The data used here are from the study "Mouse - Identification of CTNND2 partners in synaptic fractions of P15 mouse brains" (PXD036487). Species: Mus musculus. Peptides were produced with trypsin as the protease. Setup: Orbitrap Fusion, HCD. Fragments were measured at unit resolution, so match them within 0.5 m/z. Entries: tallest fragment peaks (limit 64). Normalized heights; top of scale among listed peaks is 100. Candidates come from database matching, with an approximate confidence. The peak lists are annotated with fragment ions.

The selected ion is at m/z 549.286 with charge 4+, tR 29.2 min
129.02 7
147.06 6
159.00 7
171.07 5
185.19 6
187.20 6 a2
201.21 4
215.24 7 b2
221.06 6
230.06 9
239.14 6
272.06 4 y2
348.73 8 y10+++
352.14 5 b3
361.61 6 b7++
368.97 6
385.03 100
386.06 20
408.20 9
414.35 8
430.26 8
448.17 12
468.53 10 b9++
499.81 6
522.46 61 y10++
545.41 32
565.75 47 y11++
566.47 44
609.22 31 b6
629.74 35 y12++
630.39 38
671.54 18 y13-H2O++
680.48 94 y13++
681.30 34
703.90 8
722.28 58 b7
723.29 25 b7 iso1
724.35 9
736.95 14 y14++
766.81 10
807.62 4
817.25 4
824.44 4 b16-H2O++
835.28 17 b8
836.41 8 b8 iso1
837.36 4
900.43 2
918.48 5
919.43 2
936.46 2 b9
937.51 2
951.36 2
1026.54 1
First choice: VDHGAEIITQSPSRSSVASPR (near certain)
Modified residues: none
Molecular formula: C91H152N30O33
Explained intensity: 52%
Organism: Mus musculus